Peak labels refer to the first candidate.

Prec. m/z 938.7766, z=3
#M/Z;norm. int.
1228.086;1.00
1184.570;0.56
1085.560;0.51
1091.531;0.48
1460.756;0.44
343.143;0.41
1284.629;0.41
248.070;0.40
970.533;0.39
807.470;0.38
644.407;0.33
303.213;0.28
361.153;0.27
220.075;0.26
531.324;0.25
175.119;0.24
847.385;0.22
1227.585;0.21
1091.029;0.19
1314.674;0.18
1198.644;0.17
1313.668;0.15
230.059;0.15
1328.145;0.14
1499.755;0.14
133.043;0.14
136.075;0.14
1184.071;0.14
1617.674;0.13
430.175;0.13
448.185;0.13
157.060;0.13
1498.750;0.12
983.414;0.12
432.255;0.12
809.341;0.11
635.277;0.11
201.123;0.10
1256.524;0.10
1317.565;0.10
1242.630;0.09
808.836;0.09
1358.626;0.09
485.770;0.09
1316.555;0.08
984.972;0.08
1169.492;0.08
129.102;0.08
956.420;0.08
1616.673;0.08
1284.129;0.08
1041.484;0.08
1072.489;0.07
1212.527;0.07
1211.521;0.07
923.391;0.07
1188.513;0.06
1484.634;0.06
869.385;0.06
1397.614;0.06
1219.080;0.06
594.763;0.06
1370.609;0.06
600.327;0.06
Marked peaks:
* 133.043 = a1+
* 136.075 = immonium Y
* 175.119 = y1+
* 201.123 = internal-SL
* 220.075 = a2+
* 230.059 = b2-H2O+
* 248.070 = b2+
* 303.213 = y2+
* 343.143 = b3-H2O+
* 361.153 = b3+
* 430.175 = b4-H2O+
* 432.255 = y3+
* 448.185 = b4+
* 485.770 = y7++
* 531.324 = y4+
* 644.407 = y5+
* 807.470 = y6+
* 808.836 = b15++
* 809.341 = b15++ isotope
* 847.385 = b7+
* 970.533 = y7+
* 1072.489 = b9+
* 1085.560 = y8+
* 1091.029 = y19++
* 1091.531 = y19++ isotope
* 1184.071 = y20++
* 1198.644 = y9+
* 1219.080 = y21-NH3++
* 1227.585 = y21++
* 1284.129 = y22++
* 1313.668 = y10+
* 1314.674 = y10+ isotope
* 1316.555 = b11+
* 1317.565 = b11+ isotope
* 1498.750 = y13+
* 1499.755 = y13+ isotope
* 1616.673 = b15+
* 1617.674 = b15+ isotope
Best match: C(+57.02)SLSWGRPQEDGGADIDYYIVEKR
Confidence: 99%
Modified residues: carbamidomethylation on C1 | Molecular formula: C122H184N34O41S | Calculated mass: 2813.3079 Da | Matched intensity: 64% | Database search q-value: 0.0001 | Taxon: Homo sapiens | Neutral mass: 2813.308 Da | Order not shown by the fragments: C1-S2, G6-R7, P8-Q9, E10-D11, G12-A14

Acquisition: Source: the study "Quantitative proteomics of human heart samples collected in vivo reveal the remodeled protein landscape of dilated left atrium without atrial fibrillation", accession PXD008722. This sample is of Homo sapiens origin. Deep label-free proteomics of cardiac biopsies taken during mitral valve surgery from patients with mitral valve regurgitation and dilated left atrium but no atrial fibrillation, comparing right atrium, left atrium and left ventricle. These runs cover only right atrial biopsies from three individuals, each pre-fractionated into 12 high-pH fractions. Experimental condition: material: right atrium biopsy; clinical group: mitral valve regurgitation; fraction: 2. Protein cleavage by trypsin. MS instrument: Q Exactive | fragmentation: HCD.